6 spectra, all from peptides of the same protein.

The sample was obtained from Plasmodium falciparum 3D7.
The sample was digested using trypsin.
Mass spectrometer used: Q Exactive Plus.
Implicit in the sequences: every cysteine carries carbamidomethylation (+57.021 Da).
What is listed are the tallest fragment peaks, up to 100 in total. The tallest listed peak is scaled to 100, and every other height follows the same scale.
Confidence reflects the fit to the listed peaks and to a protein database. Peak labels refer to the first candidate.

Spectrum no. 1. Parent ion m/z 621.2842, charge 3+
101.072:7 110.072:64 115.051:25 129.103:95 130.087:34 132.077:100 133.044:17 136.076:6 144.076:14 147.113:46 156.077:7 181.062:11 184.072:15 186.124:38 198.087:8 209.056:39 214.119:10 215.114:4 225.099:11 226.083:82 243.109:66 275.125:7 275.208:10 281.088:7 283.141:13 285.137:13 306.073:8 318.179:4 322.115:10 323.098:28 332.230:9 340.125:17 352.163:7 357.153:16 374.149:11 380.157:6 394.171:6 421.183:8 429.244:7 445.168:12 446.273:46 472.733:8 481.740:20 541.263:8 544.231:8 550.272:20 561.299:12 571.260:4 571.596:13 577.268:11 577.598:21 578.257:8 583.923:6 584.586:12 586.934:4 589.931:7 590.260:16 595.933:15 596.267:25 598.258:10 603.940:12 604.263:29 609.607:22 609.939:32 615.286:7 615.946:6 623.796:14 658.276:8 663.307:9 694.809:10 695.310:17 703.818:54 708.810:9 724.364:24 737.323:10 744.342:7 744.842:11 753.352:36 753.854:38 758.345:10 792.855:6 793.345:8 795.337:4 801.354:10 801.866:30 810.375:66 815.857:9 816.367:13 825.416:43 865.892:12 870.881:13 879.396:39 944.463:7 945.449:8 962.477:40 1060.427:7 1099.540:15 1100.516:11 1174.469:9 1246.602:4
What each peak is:
y1-H2O: 129.10
b2-NH3: 226.08
b2: 243.11
y13 2+: 810.38
H immonium: 110.07
y11 2+: 703.82
y4: 446.27
y1: 147.11
y7: 825.42
y8: 962.48
y12 2+ isotope: 753.85
GK internal: 186.12
y12 2+: 753.35
y1-NH3: 130.09
y13-NH3 2+: 801.87
y6: 724.36
y9 2+: 550.27
y8 2+: 481.74
b3-NH3: 340.13
C(cam) immonium: 133.04
y11-NH3 2+: 695.31
b3: 357.15
y9: 1099.54
FH internal: 285.14
y14-NH3 2+: 865.89
CFH internal: 445.17
y5: 561.30
y12-NH3 2+: 744.84
NVC internal: 374.15
b2-H2O: 225.10
y2: 275.21
y11-H2O 2+: 694.81
NV internal: 214.12
y3: 332.23
y8-H2O 2+: 472.73
y8-NH3: 945.45
y9-H2O 2+: 541.26
parent-H2O 3+: 615.29
y4-NH3: 429.24
HH internal: 275.13
y12-H2O 2+: 744.34
y8-H2O: 944.46
Q immonium: 101.07
Y immonium: 136.08
a2: 215.11
y10: 1246.60
Ranking:
1. NQNVCFHHTYDNGKK (prob. 0.99)

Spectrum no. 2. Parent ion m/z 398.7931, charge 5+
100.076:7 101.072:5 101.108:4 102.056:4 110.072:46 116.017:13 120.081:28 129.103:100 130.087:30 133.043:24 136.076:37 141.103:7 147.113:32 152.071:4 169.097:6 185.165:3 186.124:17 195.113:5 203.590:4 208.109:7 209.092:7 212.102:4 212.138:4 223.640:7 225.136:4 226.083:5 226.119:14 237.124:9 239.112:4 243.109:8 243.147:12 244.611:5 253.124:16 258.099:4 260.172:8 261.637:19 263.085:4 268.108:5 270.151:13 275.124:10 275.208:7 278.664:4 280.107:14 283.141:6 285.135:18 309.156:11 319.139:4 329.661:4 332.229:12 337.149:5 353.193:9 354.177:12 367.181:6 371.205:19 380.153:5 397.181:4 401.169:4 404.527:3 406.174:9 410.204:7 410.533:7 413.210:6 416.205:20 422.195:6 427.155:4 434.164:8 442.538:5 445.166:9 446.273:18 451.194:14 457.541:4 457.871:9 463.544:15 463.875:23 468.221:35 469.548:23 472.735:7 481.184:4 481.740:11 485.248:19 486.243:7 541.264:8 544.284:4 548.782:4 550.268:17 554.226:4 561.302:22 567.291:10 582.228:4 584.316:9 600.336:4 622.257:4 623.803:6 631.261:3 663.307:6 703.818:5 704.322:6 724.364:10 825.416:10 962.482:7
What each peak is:
y1-H2O: 129.10
H immonium: 110.07
Y immonium: 136.08
b4-NH3: 468.22
y1: 147.11
y1-NH3: 130.09
F immonium: 120.08
C(cam) immonium: 133.04
y11 3+: 469.55
y5: 561.30
y10 3+: 416.21
b4: 485.25
b3: 371.21
y4: 446.27
FH internal: 285.14
y9 2+: 550.27
GK internal: 186.12
b2-NH3: 226.12
b2: 243.15
y3: 332.23
b3-NH3: 354.18
y8 2+: 481.74
y7: 825.42
y6: 724.36
b5-NH3: 567.29
HH internal: 275.12
CFH internal: 445.17
b5: 584.32
b3-H2O: 353.19
NQ internal: 243.11
y9-H2O 2+: 541.26
y2: 275.21
y4 2+: 223.64
y8-H2O 2+: 472.74
y7 2+: 413.21
FHH internal: 422.20
y10 2+: 623.80
y9 3+: 367.18
y11 2+ isotope: 704.32
y11 2+: 703.82
Q immonium: 101.07
a1: 101.11
HT internal: 239.11
CFHH internal: 582.23
b2-H2O: 225.14
Ranking:
1. KNQNVCFHHTYDNGKK (prob. 0.99)

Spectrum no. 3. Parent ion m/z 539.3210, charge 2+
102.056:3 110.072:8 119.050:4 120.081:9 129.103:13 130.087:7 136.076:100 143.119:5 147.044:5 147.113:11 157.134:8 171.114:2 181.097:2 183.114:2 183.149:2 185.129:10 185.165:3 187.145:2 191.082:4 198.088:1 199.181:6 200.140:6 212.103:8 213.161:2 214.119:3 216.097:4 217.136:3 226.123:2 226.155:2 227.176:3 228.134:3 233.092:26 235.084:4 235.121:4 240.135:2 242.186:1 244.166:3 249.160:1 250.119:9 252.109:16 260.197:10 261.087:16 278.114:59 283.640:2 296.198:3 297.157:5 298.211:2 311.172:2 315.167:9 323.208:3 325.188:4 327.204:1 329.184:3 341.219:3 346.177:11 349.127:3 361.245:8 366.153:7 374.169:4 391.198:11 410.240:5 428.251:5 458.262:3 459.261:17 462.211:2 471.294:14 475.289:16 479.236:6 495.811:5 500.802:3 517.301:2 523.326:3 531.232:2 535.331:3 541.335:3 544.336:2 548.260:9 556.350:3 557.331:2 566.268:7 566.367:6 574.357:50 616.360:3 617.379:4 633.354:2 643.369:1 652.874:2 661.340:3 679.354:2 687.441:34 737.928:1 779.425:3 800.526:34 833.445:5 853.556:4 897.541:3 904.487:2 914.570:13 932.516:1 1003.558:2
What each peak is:
Y immonium: 136.08
b2: 278.11
y5: 574.36
y7: 800.53
y6: 687.44
y4: 475.29
b2-NH3: 261.09
y8: 914.57
y1-H2O: 129.10
y1: 147.11
b3: 391.20
y2: 260.20
a2: 250.12
VNT internal: 315.17
y3: 361.25
y1-NH3: 130.09
NL-CO internal: 200.14
LI-CO internal: 199.18
IVNT internal: 428.25
VNT-H2O internal: 297.16
NT internal: 216.10
b3-NH3: 374.17
VN internal: 214.12
LI internal: 227.18
y4-NH3: 458.26
NLI internal: 341.22
NL internal: 228.13
IV-CO internal: 185.17
NTL internal: 329.18
y5-H2O: 556.35
y8-NH3: 897.54
IV internal: 213.16
NTL-H2O internal: 311.17
y5-NH3: 557.33
IVN internal: 327.20
y2-H2O: 242.19
NT-H2O internal: 198.09
Ranking:
1. YNLIVNTLK (prob. 0.99)

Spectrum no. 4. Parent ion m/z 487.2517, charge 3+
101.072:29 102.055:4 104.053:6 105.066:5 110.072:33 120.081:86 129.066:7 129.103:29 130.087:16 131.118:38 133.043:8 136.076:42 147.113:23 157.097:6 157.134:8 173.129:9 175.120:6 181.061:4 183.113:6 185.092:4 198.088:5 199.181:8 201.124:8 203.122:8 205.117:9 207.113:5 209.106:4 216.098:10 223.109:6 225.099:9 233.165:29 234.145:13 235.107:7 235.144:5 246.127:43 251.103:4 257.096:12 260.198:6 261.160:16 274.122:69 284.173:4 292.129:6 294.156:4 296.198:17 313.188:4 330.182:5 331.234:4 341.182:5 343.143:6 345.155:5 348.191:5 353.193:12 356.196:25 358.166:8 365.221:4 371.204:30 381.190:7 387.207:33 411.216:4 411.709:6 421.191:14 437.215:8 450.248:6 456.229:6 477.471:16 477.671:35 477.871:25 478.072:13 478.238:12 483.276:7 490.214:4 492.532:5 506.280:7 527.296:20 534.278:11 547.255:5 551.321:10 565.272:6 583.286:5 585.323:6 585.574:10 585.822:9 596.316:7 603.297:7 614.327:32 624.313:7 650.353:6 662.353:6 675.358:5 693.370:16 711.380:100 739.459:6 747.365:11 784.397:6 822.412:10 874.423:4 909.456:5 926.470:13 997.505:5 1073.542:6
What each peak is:
y7: 711.38
F immonium: 120.08
b2: 274.12
a2: 246.13
b3: 387.21
H immonium: 110.07
y6: 614.33
y3: 371.20
LF-CO internal: 233.17
Q immonium: 101.07
y1-H2O: 129.10
y7 2+: 356.20
y1: 147.11
y5: 527.30
y7-H2O: 693.37
LF internal: 261.16
y1-NH3: 130.09
CLF internal: 421.19
y2: 234.15
y9: 926.47
y3-H2O: 353.19
PSGVH internal: 478.24
b4: 534.28
y8-NH3: 822.41
SQ internal: 216.10
HS internal: 225.10
C(cam) immonium: 133.04
SGVH internal: 381.19
y6-H2O: 596.32
FS internal: 235.11
a4: 506.28
b5-H2O: 603.30
y8-NH3 2+: 411.71
GV internal: 157.10
PSGVHS internal: 565.27
y10: 1073.54
FS-CO internal: 207.11
SQ-H2O internal: 198.09
LFS-H2O internal: 330.18
LFS internal: 348.19
PSGV internal: 341.18
y8-H2O 2+: 411.22
PS internal: 185.09
GVH internal: 294.16
Ranking:
1. LCLFSQPSGVHSK (prob. 0.99)

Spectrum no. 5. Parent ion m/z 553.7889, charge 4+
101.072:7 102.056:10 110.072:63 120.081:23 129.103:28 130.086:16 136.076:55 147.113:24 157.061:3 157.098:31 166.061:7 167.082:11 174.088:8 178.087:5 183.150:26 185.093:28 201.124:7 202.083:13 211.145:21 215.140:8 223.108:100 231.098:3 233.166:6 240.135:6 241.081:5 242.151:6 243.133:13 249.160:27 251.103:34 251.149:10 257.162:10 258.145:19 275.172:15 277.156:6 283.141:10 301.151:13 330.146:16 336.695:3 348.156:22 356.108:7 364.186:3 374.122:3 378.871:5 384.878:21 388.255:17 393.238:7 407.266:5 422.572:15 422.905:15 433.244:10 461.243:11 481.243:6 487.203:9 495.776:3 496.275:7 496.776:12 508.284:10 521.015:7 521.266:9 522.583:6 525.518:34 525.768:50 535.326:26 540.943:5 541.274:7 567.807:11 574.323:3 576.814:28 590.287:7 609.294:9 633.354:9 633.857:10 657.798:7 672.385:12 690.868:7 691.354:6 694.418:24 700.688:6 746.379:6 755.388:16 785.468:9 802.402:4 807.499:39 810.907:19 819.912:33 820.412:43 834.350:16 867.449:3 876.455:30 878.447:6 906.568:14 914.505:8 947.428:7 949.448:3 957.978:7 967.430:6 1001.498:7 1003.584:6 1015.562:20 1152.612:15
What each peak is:
SY-CO internal: 223.11
H immonium: 110.07
Y immonium: 136.08
y17 4+ isotope: 525.77
y13 2+ isotope: 820.41
y17 4+: 525.52
SY internal: 251.10
y13 2+: 819.91
PS-CO internal: 157.10
y14 2+: 876.46
PS internal: 185.09
y9 2+: 576.81
y1-H2O: 129.10
YI-CO internal: 249.16
a2: 183.15
y4: 535.33
y1: 147.11
F immonium: 120.08
PSY internal: 348.16
b2: 211.15
y9 3+: 384.88
y8: 1015.56
y2-NH3: 258.15
y13-H2O 2+: 810.91
y3: 388.26
y12 2+: 755.39
y1-NH3: 130.09
PSY-H2O internal: 330.15
y10 3+ isotope: 422.91
y2: 275.17
y9: 1152.61
y10 3+: 422.57
IE internal: 243.13
y5: 672.39
PS-H2O internal: 167.08
b4: 461.24
y9-H2O 2+: 567.81
IH internal: 251.15
y2-H2O: 257.16
y10 2+ isotope: 633.86
E immonium: 102.06
a4: 433.24
y8 2+: 508.28
IEED internal: 487.20
y10 2+: 633.35
y6: 785.47
y7: 914.51
IE-CO internal: 215.14
b8: 947.43
y11 2+: 690.87
y16 2+: 1001.50
EED-H2O internal: 356.11
y15 2+: 957.98
b10-H2O 2+: 590.29
Q immonium: 101.07
y6 2+: 393.24
y12-H2O 2+: 746.38
IHTE internal: 481.24
YI internal: 277.16
LQ internal: 242.15
SYI internal: 364.19
y14-H2O 2+: 867.45
EED internal: 374.12
y5 2+: 336.70
b5: 574.32
TE internal: 231.10
Ranking:
1. LPSYIEEDIHTELHFLQK (prob. 0.99)

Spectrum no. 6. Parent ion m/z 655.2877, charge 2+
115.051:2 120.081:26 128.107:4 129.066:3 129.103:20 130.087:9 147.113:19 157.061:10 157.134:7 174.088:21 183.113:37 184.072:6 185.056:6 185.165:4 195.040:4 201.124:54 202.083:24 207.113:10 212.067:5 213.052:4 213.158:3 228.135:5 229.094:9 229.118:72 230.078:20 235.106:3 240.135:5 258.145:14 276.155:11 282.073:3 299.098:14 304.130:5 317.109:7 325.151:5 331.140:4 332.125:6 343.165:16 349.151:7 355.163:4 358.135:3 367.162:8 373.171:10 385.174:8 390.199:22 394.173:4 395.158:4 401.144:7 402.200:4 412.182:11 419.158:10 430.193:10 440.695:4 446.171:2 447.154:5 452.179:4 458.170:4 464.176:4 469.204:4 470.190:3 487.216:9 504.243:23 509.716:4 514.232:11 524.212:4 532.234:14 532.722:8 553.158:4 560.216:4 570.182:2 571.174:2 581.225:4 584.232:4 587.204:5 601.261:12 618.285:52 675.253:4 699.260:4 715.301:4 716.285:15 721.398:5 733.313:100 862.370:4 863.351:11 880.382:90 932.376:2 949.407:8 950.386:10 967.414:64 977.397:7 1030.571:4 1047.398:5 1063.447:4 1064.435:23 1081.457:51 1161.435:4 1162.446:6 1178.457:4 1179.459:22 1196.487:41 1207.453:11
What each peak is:
y6: 733.31
y7: 880.38
b2: 229.12
y8: 967.41
a2: 201.12
y5: 618.29
y9: 1081.46
y10: 1196.49
F immonium: 120.08
NS internal: 202.08
y9-NH3: 1064.44
y4: 504.24
y10-NH3: 1179.46
y3: 390.20
NS-CO internal: 174.09
DN internal: 230.08
y1-H2O: 129.10
y1: 147.11
b3: 343.17
y6-NH3: 716.29
y2-H2O: 258.15
DNS-H2O internal: 299.10
y5-NH3: 601.26
y7-NH3: 863.35
y2: 276.16
b4-H2O: 412.18
b4: 430.19
SF-CO internal: 207.11
y3-NH3: 373.17
y8-NH3: 950.39
y1-NH3: 130.09
y4-NH3: 487.22
NN internal: 229.09
y9-NH3 2+: 532.72
y8-H2O: 949.41
y6 2+: 367.16
DNS internal: 317.11
NSF internal: 349.15
NS-H2O internal: 184.07
b3-H2O: 325.15
NSF-H2O internal: 331.14
DNSF internal: 464.18
y9-H2O: 1063.45
y7-H2O: 862.37
y6-H2O: 715.30
y7 2+: 440.70
a4: 402.20
NNE internal: 358.14
SF internal: 235.11
Ranking:
1. LDNSFDNNNEK (prob. 0.99)

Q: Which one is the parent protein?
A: Secreted ookinete protein, putative (PF3D7_0513700, A0A5K1K8W5).

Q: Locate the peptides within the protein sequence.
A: LCLFSQPSGVHSK (57-69), YNLIVNTLK (70-78), LDNSFDNNNEK (494-504), LPSYIEEDIHTELHFLQK (551-568), KNQNVCFHHTYDNGKK (645-660), NQNVCFHHTYDNGKK (646-660).

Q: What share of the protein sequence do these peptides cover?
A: That is 67 of 735 residues, so 9%.